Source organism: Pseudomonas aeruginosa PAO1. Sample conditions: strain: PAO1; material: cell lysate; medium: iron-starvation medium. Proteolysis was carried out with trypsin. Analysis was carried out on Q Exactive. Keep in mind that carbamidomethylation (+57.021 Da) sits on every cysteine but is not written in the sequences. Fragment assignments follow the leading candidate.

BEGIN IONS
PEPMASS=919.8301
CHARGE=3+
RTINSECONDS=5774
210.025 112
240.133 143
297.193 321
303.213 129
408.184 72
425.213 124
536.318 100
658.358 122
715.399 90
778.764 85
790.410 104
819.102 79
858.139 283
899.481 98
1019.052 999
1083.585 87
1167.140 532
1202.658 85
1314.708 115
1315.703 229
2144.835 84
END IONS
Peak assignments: 303.213: y_2 +KR | 715.399: y_13++ | 899.481: y_17++ | 1019.052: y_20++ +PAA | 1167.140: y_23++ +PAK | 1202.658: y_24++ +A | 858.139: y_26+++ +PA | 425.213: b_5 | 408.184: b_5-NH3 | 240.133: int APA | 297.193: int PAK | 536.318: int PAAPAK
Top candidate: NAPAAPAKPAAPAAEAPIFAAGDRVEKR
Confidence: weak, 60%